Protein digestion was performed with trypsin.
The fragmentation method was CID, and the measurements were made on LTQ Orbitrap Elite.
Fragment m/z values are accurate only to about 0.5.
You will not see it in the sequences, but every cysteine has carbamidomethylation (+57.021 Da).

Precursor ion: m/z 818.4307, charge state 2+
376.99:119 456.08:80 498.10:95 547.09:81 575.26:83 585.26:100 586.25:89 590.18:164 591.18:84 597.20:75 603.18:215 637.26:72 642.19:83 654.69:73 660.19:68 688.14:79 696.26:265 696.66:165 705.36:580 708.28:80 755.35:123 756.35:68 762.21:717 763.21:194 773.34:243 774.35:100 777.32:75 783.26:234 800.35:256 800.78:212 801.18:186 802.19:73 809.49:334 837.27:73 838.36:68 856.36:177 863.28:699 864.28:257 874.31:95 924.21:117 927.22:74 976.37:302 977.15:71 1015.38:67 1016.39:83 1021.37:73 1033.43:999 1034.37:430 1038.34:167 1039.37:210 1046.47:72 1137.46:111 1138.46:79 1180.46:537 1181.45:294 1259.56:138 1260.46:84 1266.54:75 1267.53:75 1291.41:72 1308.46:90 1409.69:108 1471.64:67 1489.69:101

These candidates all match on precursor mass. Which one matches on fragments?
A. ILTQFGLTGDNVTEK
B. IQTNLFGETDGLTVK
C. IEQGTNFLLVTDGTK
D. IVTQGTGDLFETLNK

Answer: A
Matches (b and y ions) = 20 for A, 4 for B, 3 for C and 4 for D.

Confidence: confident
Assigned peaks:
y10: 1033.43
y7: 762.21
y8: 863.28
y6 or y13(2+): 705.36
y11: 1180.46
y10 isotope: 1034.37
precursor-H2O(2+): 809.49
y9: 976.37
y11 isotope: 1181.45
y13-H2O(2+): 696.26
y8 isotope: 864.28
b7: 773.34
b5: 603.18
y7 isotope: 763.21
b8-H2O: 856.36
y5: 590.18
b12: 1259.56
b7-H2O: 755.35
y3: 376.99
y13: 1409.69
b14: 1489.69
b7 isotope: 774.35
b5-H2O: 585.26
b8: 874.31
y12: 1308.46
b12 isotope: 1260.46
y5 isotope: 591.18
b6-H2O: 642.19
y10-NH3: 1016.39
a5: 575.26
b4: 456.08
y6-NH3: 688.14
y12(2+): 654.69
b10: 1046.47
y12-NH3: 1291.41
b6: 660.19
y10-H2O: 1015.38
b14-H2O: 1471.64